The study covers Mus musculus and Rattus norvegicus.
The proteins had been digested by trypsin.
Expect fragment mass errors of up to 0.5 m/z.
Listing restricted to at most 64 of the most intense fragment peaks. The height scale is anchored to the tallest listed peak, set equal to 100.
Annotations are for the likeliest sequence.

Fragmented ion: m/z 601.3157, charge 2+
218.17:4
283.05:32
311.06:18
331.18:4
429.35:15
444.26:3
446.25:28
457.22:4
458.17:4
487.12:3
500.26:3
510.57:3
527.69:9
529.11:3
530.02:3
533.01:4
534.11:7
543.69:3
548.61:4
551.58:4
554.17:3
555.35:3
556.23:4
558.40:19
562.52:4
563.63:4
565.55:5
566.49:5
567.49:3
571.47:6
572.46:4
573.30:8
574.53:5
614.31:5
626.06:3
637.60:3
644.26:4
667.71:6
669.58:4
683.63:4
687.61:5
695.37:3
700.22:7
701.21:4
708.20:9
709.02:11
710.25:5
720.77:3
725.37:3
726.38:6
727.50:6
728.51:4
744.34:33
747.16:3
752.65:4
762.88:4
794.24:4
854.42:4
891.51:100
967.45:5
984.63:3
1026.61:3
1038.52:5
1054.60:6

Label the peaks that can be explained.
y7 (891.51), y6 (744.34), a2 (283.05), y7^2+ (446.25), y5 (558.40), b2 (311.06), y8^2+ (527.69), y6-H2O (726.38), y8 (1054.60), b8-NH3 (1038.52), b7-NH3 (967.45), b3 (458.17), y3 (331.18), b4 (644.26), y2 (218.17), b6-NH3 (854.42), y4 (444.26), b7 (984.63)

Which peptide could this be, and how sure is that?
1) FYFE(cam)NLLAK - high

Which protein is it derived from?
Calcium/calmodulin-dependent protein kinase type II subunit beta (Camk2b, P28652, Mus musculus), residues 461 to 469; it is shared, with other genes numbering 1.

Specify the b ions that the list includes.
b2, b3, b4 and b7.